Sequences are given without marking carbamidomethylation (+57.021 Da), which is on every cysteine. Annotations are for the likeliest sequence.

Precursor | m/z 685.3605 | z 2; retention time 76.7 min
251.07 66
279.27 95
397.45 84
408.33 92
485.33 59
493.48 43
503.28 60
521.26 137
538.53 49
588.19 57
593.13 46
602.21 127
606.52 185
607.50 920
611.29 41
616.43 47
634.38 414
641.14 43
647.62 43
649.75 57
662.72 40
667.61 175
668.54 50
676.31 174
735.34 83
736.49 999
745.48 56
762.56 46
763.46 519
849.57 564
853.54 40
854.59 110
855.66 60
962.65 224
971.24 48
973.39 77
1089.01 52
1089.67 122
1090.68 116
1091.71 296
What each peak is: a2 (251.07) | b2 (279.27) | y3 (397.45) | b3 (408.33) | b4-H2O (503.28) | b4 (521.26) | a5 (606.52) | y5 (607.50) | b5-H2O (616.43) | b5 (634.38) | p-H2O++ (676.31) | y6 (736.49) | b6-H2O (745.48) | b6 (763.46) | y7 (849.57) | y8 (962.65) | y9 (1091.71)
Proposed sequence: FMELLEPLSER(+6)
Match confidence: 99%
Modified residues: a heavy SILAC label on R11; Molecular formula: C55[13C]6H98N14O19S; Theoretical neutral mass: 1368.7055 Da; Mass error: +0.7 ppm; Cleavages seen: 6 of 10; Precursor neutral mass: 1368.706 Da; Residues the ladder does not order: F1-M2, P7-L8, S9-R11

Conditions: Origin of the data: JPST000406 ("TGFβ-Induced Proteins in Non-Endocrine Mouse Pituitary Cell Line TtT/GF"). Sample species: Mus musculus. The sample: strain: TtT/GF; material: cultured cells; silac mix: vehicle (light) and SB431542 TGFβ receptor I inhibitor (heavy); fraction: fraction 3. For digestion, trypsin was used. Instrument: LTQ Orbitrap. The fragment scans are low resolution (about ±0.5 m/z).